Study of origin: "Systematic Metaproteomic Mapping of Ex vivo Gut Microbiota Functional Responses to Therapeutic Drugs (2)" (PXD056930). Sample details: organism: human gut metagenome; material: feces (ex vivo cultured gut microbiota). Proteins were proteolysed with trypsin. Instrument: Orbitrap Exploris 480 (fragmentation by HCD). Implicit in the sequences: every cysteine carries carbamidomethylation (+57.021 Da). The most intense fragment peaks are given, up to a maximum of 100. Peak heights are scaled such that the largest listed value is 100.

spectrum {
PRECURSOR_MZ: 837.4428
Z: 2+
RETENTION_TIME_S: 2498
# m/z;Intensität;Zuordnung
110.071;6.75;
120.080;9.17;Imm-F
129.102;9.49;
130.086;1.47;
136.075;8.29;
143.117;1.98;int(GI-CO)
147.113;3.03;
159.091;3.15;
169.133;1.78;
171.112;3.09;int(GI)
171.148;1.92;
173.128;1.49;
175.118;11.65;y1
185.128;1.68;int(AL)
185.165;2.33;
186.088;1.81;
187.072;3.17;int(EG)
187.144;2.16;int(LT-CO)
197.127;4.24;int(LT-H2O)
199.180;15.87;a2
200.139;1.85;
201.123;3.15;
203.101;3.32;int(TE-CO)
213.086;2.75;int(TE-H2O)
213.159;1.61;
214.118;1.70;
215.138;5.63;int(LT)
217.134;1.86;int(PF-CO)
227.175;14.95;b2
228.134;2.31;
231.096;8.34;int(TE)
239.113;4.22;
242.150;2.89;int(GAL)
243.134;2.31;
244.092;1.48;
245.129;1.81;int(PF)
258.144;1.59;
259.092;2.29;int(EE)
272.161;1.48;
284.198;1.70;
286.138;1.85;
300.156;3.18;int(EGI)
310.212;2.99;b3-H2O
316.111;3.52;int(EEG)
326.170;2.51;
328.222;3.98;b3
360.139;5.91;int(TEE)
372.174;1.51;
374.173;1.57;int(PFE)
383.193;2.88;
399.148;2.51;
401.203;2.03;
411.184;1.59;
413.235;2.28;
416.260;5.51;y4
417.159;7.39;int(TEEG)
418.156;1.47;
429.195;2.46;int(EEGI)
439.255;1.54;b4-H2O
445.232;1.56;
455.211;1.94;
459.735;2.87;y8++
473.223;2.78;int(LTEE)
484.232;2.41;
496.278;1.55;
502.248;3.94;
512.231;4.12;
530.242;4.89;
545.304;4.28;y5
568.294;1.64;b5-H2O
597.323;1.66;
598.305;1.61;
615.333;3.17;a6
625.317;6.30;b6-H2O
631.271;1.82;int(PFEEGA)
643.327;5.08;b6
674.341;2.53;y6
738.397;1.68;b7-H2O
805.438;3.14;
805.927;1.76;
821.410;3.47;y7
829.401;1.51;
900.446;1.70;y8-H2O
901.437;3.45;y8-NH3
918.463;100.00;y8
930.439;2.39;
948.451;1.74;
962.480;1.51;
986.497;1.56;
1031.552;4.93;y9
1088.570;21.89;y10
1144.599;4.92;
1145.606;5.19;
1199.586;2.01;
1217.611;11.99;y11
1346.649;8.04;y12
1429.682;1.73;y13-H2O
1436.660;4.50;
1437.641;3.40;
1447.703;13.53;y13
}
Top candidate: ILTEEGIPFEEGALR (confidence 0.99)
Modified residues: none | Chemical formula: C75H120N18O25 | Monoisotopic mass: 1672.8672 Da | Precursor error: +2.3 ppm | Matched intensity: 71% | Neutral mass: 1672.871 Da | Order taken from the database: G12-L14